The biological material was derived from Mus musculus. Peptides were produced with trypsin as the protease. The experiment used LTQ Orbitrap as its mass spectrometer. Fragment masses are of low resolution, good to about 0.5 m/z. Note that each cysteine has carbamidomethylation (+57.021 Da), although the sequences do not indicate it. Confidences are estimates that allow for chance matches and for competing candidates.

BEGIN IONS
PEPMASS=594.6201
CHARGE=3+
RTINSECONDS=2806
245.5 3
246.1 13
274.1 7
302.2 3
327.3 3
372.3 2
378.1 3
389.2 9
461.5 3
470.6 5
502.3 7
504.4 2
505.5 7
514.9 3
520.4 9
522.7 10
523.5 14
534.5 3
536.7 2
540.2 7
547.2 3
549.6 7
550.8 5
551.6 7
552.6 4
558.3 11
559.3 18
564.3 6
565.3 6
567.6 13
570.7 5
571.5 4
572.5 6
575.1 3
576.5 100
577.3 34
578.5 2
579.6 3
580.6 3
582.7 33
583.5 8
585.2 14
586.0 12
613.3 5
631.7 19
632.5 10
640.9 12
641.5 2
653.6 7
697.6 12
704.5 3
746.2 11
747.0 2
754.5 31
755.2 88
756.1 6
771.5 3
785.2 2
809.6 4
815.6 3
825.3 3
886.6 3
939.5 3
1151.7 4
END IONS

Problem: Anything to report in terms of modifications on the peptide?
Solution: Yes, the peptide has a heavy SILAC label on K15.

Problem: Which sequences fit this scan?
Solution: CIDLEPDNATTYVHK[+6.0201] - high, 99%

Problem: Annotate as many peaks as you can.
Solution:
653.6 → y5
754.5 → y6
1151.7 → y10
576.5 → y10++
640.9 → y11++
755.2 → y13++
274.1 → b2
502.3 → b4
514.9 → b9++
565.3 → b10++
815.6 → b14++
567.6 → y10-H2O++
613.3 → b5-H2O
246.1 → a2
389.2 → b3 or y3
697.6 → y12++ or b12++

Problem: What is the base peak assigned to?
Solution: That peak, m/z 576.5, is y10++: the last 10 residues (PDNATTYVHK), charge 2+.

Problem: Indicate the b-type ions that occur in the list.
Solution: b2, b4, b9, b10 and b14.

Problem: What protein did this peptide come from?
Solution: Mitochondrial import receptor subunit TOM70 (Tomm70, Q9CZW5), residues 505 to 519 (other genes whose proteins hold it: 1).

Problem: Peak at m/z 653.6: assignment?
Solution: It is y5 at m/z 653.6: the last 5 residues (TYVHK), charge 1+.